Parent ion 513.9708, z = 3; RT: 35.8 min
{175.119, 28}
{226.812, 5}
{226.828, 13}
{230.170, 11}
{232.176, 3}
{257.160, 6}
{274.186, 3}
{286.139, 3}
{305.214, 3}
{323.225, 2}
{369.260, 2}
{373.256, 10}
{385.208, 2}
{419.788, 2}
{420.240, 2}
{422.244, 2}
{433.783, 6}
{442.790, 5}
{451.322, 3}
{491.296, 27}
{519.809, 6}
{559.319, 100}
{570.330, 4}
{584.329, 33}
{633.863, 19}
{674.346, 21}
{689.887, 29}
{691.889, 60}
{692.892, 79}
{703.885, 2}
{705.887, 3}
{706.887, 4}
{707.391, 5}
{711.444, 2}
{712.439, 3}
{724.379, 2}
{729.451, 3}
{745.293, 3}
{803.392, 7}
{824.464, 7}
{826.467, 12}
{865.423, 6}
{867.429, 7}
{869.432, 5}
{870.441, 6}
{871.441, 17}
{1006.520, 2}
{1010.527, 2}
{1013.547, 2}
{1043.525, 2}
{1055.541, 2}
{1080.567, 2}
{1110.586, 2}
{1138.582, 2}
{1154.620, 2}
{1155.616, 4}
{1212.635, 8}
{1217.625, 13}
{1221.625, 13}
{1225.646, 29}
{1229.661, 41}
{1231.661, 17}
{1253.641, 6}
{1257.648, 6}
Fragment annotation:
175.119,y1
257.160,y2-NH3
274.186,y2
286.139,internal GEV
305.214,tag ion
369.260,b1++
373.256,y3
385.208,internal GEVV
433.783,b2++
491.296,b3++
519.809,b4++
559.319,y5
584.329,b5++
633.863,b6++
674.346,y6
803.392,y7
Peptide call: [TMTpro]-K[TMTpro]EDGEVVR
Est. probability: 50%
Other candidates: [TMTpro]-K[TMTpro]EGDEVVR (25%); none of these (25%)
These differ by one swap of neighbours.

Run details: Protein cleavage by trypsin. The instrument in this experiment was Orbitrap Fusion Lumos.